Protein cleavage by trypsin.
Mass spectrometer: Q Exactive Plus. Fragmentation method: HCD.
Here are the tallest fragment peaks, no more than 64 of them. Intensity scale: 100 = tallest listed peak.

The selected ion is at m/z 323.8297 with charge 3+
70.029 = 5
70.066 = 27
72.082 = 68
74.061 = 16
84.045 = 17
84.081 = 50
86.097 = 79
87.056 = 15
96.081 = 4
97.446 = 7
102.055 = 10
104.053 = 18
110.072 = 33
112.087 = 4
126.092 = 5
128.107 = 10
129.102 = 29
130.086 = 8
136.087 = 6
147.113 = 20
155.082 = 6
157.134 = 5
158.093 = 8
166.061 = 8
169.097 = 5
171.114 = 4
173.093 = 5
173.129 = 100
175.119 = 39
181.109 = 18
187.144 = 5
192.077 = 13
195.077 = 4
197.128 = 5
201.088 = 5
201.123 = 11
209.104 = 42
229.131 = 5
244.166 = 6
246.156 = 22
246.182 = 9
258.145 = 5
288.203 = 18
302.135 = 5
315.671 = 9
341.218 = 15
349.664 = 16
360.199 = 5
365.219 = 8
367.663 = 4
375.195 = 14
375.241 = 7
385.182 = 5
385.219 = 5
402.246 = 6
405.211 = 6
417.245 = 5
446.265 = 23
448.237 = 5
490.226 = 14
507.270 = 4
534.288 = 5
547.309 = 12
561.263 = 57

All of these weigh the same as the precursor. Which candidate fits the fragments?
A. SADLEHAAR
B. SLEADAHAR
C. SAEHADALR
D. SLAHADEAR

The answer is D.

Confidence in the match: very strong
Peak labels: 84.045 [imm(E-H2O)], 86.097 [imm(L/I)], 102.055 [imm(E)], 110.072 [imm(H)], 112.087 [imm(R-NH3)], 158.093 [y1-NH3], 173.093 [int(EA-CO)], 173.129 [a2], 175.119 [y1], 181.109 [int(AH-CO)], 201.088 [int(EA)], 201.123 [b2], 209.104 [int(AH)], 229.131 [y2-NH3], 244.166 [a3], 246.156 [y2], 349.664 [y6^2], 375.195 [y3], 385.182 [y7^2], 490.226 [y4], 561.263 [y5]